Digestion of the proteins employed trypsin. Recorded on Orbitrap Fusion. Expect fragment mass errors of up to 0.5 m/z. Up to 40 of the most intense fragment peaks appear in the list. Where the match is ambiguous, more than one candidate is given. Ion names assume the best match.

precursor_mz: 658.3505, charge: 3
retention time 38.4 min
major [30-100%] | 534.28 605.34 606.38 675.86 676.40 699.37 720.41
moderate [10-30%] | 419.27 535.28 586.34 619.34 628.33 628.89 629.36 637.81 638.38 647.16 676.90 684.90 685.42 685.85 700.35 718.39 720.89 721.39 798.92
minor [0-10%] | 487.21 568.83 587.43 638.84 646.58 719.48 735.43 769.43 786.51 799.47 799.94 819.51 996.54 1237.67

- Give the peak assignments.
  605.34 [y5], 675.86 [b14-H2O++], 534.28 [y4], 720.41 [b15++], 606.38 [y5 M+1], 699.37 [b7], 619.34 [b13-H2O++], 684.90 [b14++], 628.33 [b13++], 419.27 [y3], 535.28 [y4 M+1], 586.34 [b6], 718.39 [y6], 637.81 [y12++], 798.92 [y15-H2O++], 819.51 [y7], 1237.67 [b13-H2O], 786.51 [b8], 487.21 [b5], 719.48 [y6 M+1], 587.43 [b6 M+1], 996.54 [b10], 568.83 [b12-H2O++]

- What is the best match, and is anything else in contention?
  {"SGDVQVLSPISATLADPFR": "99%"}

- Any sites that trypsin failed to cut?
  Zero.

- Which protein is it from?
  Extracellular solute-binding protein, family 5 (Blon_2012, B7GUD3, Bifidobacterium longum), residues 291 to 309.

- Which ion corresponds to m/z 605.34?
  m/z: 605.34 | Ion: y5 | Description: the last 5 residues (ADPFR), charge 1+

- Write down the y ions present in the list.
  y3, y4, y5, y6, y7 and y12.